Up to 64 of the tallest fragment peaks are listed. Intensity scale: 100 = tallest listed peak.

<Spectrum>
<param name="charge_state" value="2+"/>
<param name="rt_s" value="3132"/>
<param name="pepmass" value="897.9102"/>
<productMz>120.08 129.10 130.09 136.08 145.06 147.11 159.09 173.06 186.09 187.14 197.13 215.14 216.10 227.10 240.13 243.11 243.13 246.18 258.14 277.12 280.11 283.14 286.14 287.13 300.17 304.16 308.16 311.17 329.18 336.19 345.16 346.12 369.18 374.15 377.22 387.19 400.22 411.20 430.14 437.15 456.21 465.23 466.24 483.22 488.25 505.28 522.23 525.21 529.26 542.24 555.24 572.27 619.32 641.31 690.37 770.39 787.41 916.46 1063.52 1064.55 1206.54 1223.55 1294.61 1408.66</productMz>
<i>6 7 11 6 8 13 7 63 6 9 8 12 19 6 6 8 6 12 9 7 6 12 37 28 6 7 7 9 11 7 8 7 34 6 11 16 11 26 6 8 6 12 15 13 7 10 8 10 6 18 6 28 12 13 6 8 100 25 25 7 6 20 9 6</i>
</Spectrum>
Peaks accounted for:
147.11 y1 +K
246.18 y2 +V
377.22 y3 +M
505.28 y4 +Q
619.32 y5 +N
690.37 y6 +A
787.41 y7 +P
916.46 y8 +E
1063.52 y9 +F
1223.55 y10 +C(+57.02)
173.06 b1 +(+43.01)-E
286.14 b2 +I
387.19 b3 +T
572.27 b5 +NA
129.10 y1-H2O
130.09 y1-NH3
488.25 y4-NH3
770.39 y7-NH3
369.18 b3-H2O
483.22 b4-H2O
555.24 b5-NH3
145.06 a1
258.14 a2
186.09 int NA
187.14 int IT-CO
197.13 int IT-H2O
215.14 int IT
216.10 int TN
227.10 int EP
243.11 int NQ
277.12 int FE
283.14 int PAN
287.13 int TNA
311.17 int ITN-H2O
329.18 int ITN
346.12 int NAC(+57.02)
374.15 int NQM
400.22 int ITNA
411.20 int PANQ
437.15 int C(+57.02)FE
542.24 int PANQM
641.31 int PANQMV
120.08 F immonium
Interpretation: (+43.01)-EITNAC(+57.02)FEPANQMVK
Match probability: 99%
Formula: C75H119N21O26S2 | Monoisotopic mass: 1793.8077 Da | Neutral mass: 1793.806 Da | Residues the ladder does not order: N4-A5

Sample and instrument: Sampled organism(s): Homo sapiens. Sample details: clinical group: histologically normal; time: adult; material: monocytes; extract: basic reversed-phase peptide fractionation; method: basic reversed-phase fractionation, LTQ Orbitrap Elite; fraction: 16. Fragmentation: HCD.